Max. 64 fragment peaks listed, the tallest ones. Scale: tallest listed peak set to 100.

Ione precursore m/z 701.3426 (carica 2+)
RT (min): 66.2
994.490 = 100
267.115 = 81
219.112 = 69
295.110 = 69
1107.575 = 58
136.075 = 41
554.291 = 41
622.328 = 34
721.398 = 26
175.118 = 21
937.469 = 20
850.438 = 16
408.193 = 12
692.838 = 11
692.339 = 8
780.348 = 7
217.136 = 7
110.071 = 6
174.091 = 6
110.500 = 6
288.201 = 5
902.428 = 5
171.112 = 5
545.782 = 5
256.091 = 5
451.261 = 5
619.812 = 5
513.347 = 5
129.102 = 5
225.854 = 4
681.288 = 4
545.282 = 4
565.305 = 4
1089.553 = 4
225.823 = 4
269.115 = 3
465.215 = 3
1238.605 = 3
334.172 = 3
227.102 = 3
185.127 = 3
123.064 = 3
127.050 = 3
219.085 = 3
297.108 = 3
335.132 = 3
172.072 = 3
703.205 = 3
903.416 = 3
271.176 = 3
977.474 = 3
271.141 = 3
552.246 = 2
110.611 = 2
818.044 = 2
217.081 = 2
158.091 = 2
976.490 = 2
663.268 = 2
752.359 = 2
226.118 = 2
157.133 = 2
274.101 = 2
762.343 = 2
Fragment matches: 175.118 (y1), 288.201 (y2), 451.261 (y3), 565.305 (y4), 622.328 (y5), 721.398 (y6), 850.438 (y7), 937.469 (y8), 994.490 (y9), 1107.575 (y10), 554.291 (y10++), 1238.605 (y11), 619.812 (y11++), 295.110 (b2), 408.193 (b3), 465.215 (b4), 552.246 (b5), 681.288 (b6), 780.348 (b7), 158.091 (y1-NH3), 271.176 (y2-NH3), 1089.553 (y10-H2O), 545.282 (y10-H2O++), 545.782 (y10-NH3++), 762.343 (b7-H2O), 267.115 (a2), 752.359 (a7), 692.339 (prec-H2O++), 171.112 (int IG), 172.072 (int GN), 217.081 (int SE), 256.091 (int GSE-H2O), 271.141 (int VGN), 274.101 (int GSE), 335.132 (int GNY), 136.075 (imm(Y)), 692.838 (prec-H2O++ M+1)
Best hit: YMIGSEVGNYLR
Match confidence: 99%
Next best: none
Chemical formula: C62H96N16O19S; Monoisotopic mass: 1400.6758 Da; Intensity explained: 79%; Bond coverage: 11 of 11; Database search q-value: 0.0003; Species: Homo sapiens; Termini: one end was not made by the enzyme; Residues whose order the peaks leave open: none

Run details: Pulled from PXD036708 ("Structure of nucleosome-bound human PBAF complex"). The sample analysed here came from Homo sapiens. Sample details: strain: Expi293F; material: purified recombinant PBAF complex bound to acetylated nucleosome; treatment: DSS cross-linking with ADP-BeF3. Peptides were generated by digestion with trypsin. The measurements used Q Exactive as the mass spectrometer and HCD for fragmentation.